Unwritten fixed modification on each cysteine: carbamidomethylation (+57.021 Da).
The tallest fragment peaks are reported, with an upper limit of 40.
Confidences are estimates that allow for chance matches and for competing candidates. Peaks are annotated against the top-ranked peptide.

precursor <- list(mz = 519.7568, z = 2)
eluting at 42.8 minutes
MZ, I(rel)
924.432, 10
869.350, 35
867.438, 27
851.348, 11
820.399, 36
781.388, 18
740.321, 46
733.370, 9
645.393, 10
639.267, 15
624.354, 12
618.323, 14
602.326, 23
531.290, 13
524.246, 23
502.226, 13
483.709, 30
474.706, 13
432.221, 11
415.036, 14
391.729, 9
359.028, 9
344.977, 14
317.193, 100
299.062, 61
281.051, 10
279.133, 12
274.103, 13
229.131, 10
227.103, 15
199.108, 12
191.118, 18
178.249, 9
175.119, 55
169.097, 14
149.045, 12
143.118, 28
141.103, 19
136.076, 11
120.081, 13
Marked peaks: 175.119 [y1], 432.221 [y4], 531.290 [y5], 602.326 [y6], 733.370 [y7], 820.399 [y8], 191.118 [a2], 120.081 [F immonium]
Proposed peptide: AFSMAVEAGR
Chance of being right: 0.99
Modifications: none
Elemental formula: C44H71N13O14S
Error: +2.5 ppm
Share of listed intensity explained: 22%
Neutral mass: 1037.499 Da

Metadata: Sample organism: Moorella thermoacetica ATCC 39073. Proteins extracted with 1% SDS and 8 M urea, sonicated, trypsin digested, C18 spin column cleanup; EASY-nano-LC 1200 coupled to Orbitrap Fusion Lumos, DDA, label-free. Experimental condition: strain: ATCC 39073. Proteolysis was carried out with trypsin. The instrument in this experiment was Orbitrap Fusion Lumos; ions were fragmented by HCD.